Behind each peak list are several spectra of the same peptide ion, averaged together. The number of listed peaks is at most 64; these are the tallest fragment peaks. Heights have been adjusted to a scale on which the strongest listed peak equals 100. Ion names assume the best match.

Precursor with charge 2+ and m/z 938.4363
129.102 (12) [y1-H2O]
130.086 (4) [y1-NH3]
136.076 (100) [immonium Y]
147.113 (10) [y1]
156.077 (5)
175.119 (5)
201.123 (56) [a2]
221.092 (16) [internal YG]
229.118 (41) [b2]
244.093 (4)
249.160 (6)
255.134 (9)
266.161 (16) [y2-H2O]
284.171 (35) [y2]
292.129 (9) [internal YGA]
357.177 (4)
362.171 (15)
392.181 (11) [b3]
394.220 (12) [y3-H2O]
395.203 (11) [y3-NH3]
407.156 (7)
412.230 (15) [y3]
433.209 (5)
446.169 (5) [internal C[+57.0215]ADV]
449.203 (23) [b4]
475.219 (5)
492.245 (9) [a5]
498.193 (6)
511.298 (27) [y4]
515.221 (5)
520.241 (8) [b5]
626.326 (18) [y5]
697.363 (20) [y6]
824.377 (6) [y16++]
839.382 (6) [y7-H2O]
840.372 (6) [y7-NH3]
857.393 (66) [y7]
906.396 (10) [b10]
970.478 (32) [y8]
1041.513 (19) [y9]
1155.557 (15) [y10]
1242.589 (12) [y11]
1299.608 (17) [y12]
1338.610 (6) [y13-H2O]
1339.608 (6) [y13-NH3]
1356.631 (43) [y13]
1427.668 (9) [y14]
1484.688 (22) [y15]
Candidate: DLYGAGGSNAIC[+57.0215]ADVQHK
Match confidence: very strong
Mods: carbamidomethylation on C12
Calculated monoisotopic mass: 1874.8581 Da
Bond coverage: 16 of 17
Organism: Escherichia coli

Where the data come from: The sample is from Escherichia coli. The spectra were recorded with HCD fragmentation.